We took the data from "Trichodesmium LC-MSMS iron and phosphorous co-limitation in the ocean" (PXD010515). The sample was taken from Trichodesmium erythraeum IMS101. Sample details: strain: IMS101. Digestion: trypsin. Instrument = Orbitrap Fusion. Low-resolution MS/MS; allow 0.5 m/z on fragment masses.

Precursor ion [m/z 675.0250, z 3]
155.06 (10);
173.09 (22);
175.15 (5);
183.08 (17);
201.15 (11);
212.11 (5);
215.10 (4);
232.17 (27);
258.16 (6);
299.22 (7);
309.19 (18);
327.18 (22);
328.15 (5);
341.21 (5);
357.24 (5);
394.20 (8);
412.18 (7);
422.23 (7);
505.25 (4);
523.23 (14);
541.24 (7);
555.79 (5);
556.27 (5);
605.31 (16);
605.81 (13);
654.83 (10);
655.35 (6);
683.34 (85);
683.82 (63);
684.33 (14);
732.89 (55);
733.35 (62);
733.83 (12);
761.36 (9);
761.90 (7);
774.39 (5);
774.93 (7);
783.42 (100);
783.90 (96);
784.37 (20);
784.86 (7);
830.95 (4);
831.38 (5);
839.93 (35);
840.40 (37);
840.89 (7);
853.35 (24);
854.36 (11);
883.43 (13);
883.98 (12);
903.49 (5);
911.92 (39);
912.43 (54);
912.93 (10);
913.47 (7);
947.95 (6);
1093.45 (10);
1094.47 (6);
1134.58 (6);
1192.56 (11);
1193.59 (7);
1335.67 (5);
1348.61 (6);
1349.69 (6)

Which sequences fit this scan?
#1 EAGSLTVGVVTRPFTFEGR [99%]

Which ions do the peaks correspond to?
175.15 → y1
232.17 → y2
853.35 → y7
505.25 → y8^2+
555.79 → y9^2+
605.31 → y10^2+
654.83 → y11^2+
683.34 → y12^2+
733.35 → y13^2+
783.42 → y14^2+
840.40 → y15^2+
883.43 → y16^2+
912.43 → y17^2+
201.15 → b2
258.16 → b3
215.10 → y2-NH3
1192.56 → y10-NH3
830.95 → y15-H2O^2+
183.08 → b2-H2O
327.18 → b4-H2O
541.24 → b6-H2O
173.09 → a2 or b4^2+
854.36 → y7 isotope
1193.59 → y10-NH3 isotope

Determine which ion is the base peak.
The ion observed at m/z 783.42 is y14^2+. It represents the last 14 residues (TVGVVTRPFTFEGR), charge 2+.

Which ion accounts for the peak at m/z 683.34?
Identity of m/z 683.34: y12^2+ - the last 12 residues (GVVTRPFTFEGR), charge 2+.

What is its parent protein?
Cell division protein FtsZ (ftsZ, Q10Y59), residues 177 to 195.